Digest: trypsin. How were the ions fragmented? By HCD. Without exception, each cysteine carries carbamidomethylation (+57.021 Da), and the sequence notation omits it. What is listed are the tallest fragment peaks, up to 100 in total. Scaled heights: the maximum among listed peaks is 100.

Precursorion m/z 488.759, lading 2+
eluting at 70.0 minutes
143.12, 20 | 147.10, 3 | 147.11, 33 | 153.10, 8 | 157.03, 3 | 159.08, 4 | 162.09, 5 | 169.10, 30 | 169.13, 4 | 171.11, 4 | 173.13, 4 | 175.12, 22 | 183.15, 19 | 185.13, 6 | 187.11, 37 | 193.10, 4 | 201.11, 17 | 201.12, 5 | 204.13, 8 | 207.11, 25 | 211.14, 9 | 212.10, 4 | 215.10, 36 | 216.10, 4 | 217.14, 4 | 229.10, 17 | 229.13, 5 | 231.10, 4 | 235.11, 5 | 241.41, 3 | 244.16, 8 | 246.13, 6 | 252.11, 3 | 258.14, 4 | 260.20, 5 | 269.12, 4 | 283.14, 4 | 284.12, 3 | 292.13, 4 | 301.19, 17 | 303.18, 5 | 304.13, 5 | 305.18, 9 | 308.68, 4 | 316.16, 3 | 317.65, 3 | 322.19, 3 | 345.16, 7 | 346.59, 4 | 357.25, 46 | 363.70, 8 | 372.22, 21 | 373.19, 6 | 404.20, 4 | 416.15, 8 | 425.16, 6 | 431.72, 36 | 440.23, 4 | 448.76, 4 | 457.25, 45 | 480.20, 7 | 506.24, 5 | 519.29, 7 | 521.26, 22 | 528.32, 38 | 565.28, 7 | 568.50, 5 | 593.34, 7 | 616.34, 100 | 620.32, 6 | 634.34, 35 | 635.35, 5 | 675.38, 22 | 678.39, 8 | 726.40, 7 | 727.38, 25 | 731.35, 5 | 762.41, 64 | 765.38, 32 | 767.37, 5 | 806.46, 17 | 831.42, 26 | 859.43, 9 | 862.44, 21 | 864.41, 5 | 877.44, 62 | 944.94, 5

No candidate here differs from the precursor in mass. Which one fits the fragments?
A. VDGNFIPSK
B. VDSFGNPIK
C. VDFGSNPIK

Choice B (VDSFGNPIK).

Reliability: 0.99
What each peak is:
147.11: y1
187.11: a2
215.10: b2
260.20: y2
269.12: internal-GNP
292.13: internal-SFG
357.25: y3
528.32: y5
675.38: y6
762.41: y7
859.43: y8-H2O
877.44: y8
Likely also present: FSQPFAGPK [z=2] - b2 235.11, y2 244.16, y3 301.19, y4 372.22, y5 519.29, y6 616.34